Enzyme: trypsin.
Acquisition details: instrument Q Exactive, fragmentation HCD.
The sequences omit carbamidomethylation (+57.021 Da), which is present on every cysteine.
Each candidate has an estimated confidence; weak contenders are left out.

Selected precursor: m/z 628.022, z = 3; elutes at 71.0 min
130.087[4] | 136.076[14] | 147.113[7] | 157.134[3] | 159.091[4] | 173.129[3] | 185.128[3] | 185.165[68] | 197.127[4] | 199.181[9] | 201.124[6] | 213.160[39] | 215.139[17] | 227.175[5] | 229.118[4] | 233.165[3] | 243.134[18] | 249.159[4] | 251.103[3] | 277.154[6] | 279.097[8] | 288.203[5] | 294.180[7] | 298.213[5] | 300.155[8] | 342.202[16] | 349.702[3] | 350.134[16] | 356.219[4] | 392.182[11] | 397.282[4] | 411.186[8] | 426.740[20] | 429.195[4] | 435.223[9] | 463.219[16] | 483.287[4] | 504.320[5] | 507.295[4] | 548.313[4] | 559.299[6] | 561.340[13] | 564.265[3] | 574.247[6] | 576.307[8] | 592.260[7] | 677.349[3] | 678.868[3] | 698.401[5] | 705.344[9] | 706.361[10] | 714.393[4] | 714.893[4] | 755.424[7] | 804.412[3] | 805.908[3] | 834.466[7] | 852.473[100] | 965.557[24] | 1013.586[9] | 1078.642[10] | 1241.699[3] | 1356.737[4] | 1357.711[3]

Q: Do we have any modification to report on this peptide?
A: No modification to report.

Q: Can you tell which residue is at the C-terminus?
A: Lysine, written K.

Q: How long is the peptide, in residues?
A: A total of 17 residues.

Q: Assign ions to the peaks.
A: y1 (147.113); y2 (294.180); y4 (504.320); y5 (561.340); y6 (698.401); y6++ (349.702); y7 (755.424); y8 (852.473); y8++ (426.740); y9 (965.557); y9++ (483.287); y10 (1078.642); y11 (1241.699); y12 (1356.737); y12++ (678.868); y13++ (714.393); b2 (213.160); b3 (342.202); b7 (804.412); y1-NH3 (130.087); y2-NH3 (277.154); a2 (185.165); int. LA-CO (157.134); int. LA (185.128); int. II-CO (199.181); int. LE-CO (215.139); int. II (227.175); int. LE (243.134); int. DY-CO (251.103); int. DY (279.097); int. LAD (300.155); int. ADY (350.134); int. LEL (356.219); int. DYI (392.182); int. ELAD (429.195); int. LADY (463.219); int. PGHGPI (559.299); imm Y (136.076); y13++ 13C (714.893)

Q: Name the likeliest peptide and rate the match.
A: VLELADYIIPGHGPIFK
Confidence in the match: 99%
Close rivals: nothing close

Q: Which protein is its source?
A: Metallo-beta-lactamase domain-containing protein 1 (PSYICH_LOCUS14665, A0A9P0D978), residues 359 to 375.

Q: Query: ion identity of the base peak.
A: The ion observed at m/z 852.473 is y8. It represents the last 8 residues (PGHGPIFK), charge 1+.

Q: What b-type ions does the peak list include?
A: b2, b3 and b7.

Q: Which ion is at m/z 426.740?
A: Identity of m/z 426.740: y8++ - the last 8 residues (PGHGPIFK), charge 2+.